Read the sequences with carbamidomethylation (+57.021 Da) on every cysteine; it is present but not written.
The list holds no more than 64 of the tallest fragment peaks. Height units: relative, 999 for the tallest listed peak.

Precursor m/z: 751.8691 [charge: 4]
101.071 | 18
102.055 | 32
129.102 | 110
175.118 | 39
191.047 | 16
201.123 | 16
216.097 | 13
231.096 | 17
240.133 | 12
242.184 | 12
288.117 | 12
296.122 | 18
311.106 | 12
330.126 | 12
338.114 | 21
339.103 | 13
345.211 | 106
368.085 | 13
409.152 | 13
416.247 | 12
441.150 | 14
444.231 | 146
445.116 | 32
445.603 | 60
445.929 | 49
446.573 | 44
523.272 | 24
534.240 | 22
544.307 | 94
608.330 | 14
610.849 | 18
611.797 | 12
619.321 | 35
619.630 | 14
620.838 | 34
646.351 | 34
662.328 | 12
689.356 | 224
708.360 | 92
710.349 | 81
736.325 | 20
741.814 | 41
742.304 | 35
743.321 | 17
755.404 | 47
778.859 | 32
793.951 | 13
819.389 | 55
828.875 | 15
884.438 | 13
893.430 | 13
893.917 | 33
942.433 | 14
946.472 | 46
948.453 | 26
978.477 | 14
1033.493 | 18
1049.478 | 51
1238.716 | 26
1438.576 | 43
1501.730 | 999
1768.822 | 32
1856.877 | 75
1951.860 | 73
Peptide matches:
1. LKSEGTTPEKNAASQQDAVTEGAM(ox)PAATGK (prob. 0.60)
Measured neutral mass: 3003.447 Da
Annotation: 101.071 [Q immonium], 102.055 [E immonium], 129.102 [y1-H2O], 242.184 [b2], 544.307 [y6], 619.630 [b18³⁺], 819.389 [y9], 884.438 [b17-H2O²⁺], 893.430 [b17²⁺], 948.453 [y10], 978.477 [b19²⁺], 1049.478 [y11], 1768.822 [b17-NH3], 1856.877 [b18]

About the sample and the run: The study covers Homo sapiens and Mus musculus. The sample: method: HCD, Orbitrap MS/MS peak list (MaxQuant). Digestion: trypsin. Where isotope peaks gave a fragment's charge, it was converted to its singly charged m/z.